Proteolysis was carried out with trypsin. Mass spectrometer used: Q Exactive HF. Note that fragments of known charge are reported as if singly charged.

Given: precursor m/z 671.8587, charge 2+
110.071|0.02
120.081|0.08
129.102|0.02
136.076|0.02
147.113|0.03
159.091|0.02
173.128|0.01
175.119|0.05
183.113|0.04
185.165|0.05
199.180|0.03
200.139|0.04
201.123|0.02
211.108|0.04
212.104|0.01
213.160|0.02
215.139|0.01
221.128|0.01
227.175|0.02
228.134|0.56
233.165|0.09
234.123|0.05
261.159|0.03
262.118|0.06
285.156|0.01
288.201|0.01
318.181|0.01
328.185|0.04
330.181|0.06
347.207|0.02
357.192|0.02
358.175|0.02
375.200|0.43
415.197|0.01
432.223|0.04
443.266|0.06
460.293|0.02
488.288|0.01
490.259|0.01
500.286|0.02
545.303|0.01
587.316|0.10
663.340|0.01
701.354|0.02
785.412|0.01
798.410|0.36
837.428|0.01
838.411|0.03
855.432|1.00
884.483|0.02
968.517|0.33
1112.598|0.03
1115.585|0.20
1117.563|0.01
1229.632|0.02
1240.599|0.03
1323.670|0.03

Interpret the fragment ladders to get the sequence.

The precursor sits at m/z 671.8587 with charge 2+, so the neutral mass is 1341.703 Da.

Take water plus a proton (19.018) as the start and read the y series from the C-terminus:
y1 175.119: +156.101 = R
y2 288.201: +113.082 = L/I
y4 490.259: +202.058 = a gap (could be A + M, or D + S, in either order)
y5 587.316: +97.057 = P
y6 701.354: +114.038 = N
y7 798.410: +97.056 = P
y8 855.432: +57.022 = G
y9 968.517: +113.085 = L/I
y10 1115.585: +147.068 = F
y11 1229.632: +114.047 = N
Step from the final y ion to the whole peptide (MH+): 113.08 = L/I

b series, reading in from the N-terminus, initial value a proton (1.007):
b2 228.134: +227.127 = a gap (could be A + R, or L/I + N, or Q + V, in either order)
b3 375.200: +147.066 = F
b4 488.288: +113.088 = L/I
b5 545.303: +57.015 = G

Sequence with mass gaps: LNFLGPNP<gap 202.058>LR. Mass does not tell L from I, so L stands for either.

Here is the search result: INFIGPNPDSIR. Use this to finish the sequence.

DS weighs 202.059, for the gap of 202.058.
Calculated mass 1341.704 Da; observed 1341.703 Da.

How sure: 0.99
Peaks accounted for: imm(F) at 120.081, internal-SI-CO at 173.128, y1 at 175.119, internal-SI-H2O at 183.113, a2 at 200.139, internal-SI at 201.123, b2-NH3 at 211.108, internal-PN at 212.104, b2 at 228.134, internal-FI-CO at 233.165, internal-NF-CO at 234.123, internal-FI at 261.159, internal-NF at 262.118, y2 at 288.201, internal-FIG at 318.181, a3 at 347.207, b3-H2O at 357.192, b3-NH3 at 358.175, b3 at 375.200, internal-NFIG at 432.223, a4 at 460.293, b4 at 488.288, y4 at 490.259, b5 at 545.303, y5 at 587.316, p-NH3 2+ at 663.340, y6 at 701.354, y7 at 798.410, y8-H2O at 837.428, y8-NH3 at 838.411, y8 at 855.432, y9 at 968.517, y10 at 1115.585, y11 at 1229.632